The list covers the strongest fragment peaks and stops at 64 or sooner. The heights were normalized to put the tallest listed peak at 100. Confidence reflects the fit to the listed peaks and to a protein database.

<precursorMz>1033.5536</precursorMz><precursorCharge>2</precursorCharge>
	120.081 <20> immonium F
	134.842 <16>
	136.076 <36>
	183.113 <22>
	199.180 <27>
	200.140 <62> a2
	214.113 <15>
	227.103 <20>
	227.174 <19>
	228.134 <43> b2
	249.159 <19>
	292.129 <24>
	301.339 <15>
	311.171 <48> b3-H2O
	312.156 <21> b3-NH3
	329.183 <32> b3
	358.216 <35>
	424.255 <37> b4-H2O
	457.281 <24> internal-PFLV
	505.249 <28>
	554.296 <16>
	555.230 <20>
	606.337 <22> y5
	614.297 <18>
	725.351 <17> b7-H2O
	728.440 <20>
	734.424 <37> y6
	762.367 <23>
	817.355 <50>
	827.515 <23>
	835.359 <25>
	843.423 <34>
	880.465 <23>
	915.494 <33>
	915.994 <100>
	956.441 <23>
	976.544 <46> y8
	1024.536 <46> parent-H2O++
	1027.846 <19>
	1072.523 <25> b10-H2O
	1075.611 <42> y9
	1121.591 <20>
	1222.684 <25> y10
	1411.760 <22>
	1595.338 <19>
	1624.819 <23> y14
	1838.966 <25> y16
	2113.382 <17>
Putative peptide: QVTIGDETFVLEKPFLVM, probability 0.90
Modifications: none
Calculated mass: 2065.0806 Da
Mass error: +5.8 ppm
Protein match: ATPase associated with various cellular activities AAA_3 (Celly_1139, F0RFL9)
Location: 142-159
Organism: Cellulophaga lytica

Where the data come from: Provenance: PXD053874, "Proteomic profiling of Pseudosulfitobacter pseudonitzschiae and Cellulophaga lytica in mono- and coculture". Species in the dataset: Cellulophaga lytica and Pseudosulfitobacter pseudonitzschiae. Recorded for this sample: material: cells from agar colonies; medium: RMAR agar (1.2% agar). Proteins were digested with trypsin. Note that the data were acquired on Orbitrap Exploris 480 with HCD fragmentation.